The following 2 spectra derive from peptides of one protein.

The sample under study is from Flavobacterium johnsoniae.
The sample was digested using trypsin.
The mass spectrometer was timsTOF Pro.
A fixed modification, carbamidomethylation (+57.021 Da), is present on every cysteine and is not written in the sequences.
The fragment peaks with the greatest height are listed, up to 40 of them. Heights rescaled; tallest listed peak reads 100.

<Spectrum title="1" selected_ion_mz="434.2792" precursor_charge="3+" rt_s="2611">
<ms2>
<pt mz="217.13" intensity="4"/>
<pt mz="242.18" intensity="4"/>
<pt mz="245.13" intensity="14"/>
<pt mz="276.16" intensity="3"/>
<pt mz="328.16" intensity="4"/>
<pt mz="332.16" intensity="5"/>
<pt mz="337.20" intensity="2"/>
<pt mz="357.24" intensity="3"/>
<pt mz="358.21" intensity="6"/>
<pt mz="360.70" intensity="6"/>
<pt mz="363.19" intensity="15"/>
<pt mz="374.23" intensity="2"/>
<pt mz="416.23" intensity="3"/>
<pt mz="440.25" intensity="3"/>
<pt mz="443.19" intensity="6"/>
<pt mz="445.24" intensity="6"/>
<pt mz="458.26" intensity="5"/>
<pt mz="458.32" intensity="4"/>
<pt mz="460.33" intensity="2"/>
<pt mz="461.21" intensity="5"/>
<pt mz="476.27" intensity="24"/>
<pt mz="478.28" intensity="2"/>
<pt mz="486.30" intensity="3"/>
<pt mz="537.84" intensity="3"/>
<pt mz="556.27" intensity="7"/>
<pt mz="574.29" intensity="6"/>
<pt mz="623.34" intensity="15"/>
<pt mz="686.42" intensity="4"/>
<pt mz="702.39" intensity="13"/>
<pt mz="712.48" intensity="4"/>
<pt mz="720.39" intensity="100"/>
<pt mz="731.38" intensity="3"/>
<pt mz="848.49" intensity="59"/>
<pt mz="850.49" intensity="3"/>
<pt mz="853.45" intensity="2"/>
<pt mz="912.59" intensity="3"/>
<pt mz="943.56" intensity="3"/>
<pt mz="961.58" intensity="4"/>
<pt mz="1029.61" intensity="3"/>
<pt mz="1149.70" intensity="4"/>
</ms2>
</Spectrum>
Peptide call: LLLLKPFISEK, 0.99
Marked peaks: y2 276.16 | internal PFI 358.21 | y6²⁺ 360.70 | y3 363.19 | y7-NH3²⁺ 416.23 | y4-H2O 458.26 | y4 476.27 | y9²⁺ 537.84 | internal PFISE 574.29 | y5 623.34 | y6-H2O 702.39 | y6 720.39 | y7 848.49 | y8-H2O 943.56 | y8 961.58

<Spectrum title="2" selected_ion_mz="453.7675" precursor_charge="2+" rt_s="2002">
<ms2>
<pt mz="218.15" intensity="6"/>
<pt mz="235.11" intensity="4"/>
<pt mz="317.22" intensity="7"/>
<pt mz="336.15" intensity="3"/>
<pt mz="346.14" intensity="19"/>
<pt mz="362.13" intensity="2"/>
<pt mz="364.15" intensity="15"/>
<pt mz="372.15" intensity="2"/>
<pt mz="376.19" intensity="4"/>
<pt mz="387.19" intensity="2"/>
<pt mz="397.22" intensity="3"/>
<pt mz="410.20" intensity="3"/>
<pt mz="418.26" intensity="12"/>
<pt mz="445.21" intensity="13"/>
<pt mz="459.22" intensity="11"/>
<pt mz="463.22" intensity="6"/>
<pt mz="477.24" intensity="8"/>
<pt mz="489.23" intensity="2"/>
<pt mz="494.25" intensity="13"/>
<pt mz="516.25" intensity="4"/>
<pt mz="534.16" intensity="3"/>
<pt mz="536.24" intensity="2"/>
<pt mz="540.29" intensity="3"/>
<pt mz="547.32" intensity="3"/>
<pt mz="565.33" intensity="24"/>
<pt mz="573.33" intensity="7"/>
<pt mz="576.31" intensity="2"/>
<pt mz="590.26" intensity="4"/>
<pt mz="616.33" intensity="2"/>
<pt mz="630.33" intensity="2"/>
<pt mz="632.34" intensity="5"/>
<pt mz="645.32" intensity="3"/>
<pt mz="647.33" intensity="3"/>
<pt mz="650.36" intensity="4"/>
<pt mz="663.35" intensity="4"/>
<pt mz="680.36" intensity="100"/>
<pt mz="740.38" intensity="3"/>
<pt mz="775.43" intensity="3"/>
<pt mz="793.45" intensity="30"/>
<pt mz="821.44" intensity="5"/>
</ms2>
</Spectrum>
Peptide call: IIDFTVAK, 0.99
Marked peaks: y2 218.15 | y3 317.22 | internal DFT-H2O 346.14 | internal DFT 364.15 | y7²⁺ 397.22 | y4 418.26 | y5-H2O 547.32 | y5 565.33 | y6 680.36 | y7-H2O 775.43 | y7 793.45

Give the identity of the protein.
Heptosyltransferase-2 (SAMN05444388_105265, A0A1M5P7M6).

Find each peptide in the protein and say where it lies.
LLLLKPFISEK (138-148), IIDFTVAK (203-210).

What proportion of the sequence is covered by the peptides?
19 of 354 residues, which is 5%.